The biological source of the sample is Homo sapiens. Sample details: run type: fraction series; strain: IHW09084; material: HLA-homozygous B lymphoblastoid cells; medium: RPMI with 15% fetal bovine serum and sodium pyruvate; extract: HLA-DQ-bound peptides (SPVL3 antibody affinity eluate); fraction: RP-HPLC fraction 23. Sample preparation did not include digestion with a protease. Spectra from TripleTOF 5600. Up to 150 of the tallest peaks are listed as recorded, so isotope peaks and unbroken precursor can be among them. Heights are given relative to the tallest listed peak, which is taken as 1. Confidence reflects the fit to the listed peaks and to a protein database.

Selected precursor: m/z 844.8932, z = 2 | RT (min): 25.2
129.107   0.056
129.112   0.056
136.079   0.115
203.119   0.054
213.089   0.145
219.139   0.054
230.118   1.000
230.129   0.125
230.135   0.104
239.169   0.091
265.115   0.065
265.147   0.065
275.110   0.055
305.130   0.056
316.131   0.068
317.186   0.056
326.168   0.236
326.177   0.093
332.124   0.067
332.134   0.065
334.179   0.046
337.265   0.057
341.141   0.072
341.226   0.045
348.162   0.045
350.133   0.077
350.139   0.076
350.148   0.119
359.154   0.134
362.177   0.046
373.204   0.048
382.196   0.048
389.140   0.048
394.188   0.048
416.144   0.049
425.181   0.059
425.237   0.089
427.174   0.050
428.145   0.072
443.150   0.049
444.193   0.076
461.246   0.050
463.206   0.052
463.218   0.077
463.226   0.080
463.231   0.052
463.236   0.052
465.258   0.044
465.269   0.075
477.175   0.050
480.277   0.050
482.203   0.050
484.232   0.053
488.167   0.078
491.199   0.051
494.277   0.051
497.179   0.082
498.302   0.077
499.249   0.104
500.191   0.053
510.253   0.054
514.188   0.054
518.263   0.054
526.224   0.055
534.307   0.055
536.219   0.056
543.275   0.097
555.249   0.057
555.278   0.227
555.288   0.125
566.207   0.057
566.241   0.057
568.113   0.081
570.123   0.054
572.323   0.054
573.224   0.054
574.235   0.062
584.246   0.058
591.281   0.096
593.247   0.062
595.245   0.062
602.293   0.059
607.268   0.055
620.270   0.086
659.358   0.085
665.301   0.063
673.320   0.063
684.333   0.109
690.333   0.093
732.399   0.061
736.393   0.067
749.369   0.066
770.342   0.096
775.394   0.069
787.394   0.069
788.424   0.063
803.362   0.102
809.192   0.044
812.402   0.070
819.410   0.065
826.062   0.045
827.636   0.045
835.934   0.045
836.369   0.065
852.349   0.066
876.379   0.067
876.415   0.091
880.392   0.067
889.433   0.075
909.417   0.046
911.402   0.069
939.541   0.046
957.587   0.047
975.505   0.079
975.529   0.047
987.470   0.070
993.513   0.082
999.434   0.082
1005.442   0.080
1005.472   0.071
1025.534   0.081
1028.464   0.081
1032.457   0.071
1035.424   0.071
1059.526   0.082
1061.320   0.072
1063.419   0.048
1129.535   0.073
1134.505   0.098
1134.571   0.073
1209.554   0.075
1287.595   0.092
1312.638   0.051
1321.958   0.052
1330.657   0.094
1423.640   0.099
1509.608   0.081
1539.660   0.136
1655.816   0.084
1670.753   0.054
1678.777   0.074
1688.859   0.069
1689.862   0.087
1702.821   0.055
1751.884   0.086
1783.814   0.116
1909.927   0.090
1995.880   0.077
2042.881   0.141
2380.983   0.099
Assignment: TTM[+15.9949]IVQWEEPVEPN 98%
PTMs: oxidation on M3; Chemical formula: C74H113N17O26S; Monoisotopic mass: 1687.7763 Da; Precursor error: -2.7 ppm; Intensity explained: 23%; Backbone bonds with an ion: 8 of 13; Protein's organism: Homo sapiens
What each peak is: y2 at 230.118, y3 at 359.154, y5 at 555.278, y6 at 684.333, y8 at 999.434, b3 at 350.139, b4 at 463.226, b7 at 876.415, b8 at 1005.472, b9 at 1134.505, b11 at 1330.657, y2-17 at 213.089, y3-18 at 341.141, y10-17 at 1209.554, b3-18 at 332.124, b6-17 at 673.320, b8-18 at 987.470, b11-18 at 1312.638, precursor-17^2+ at 836.369, internal TM[+15.9949]I at 362.177, internal TM[+15.9949]IV at 461.246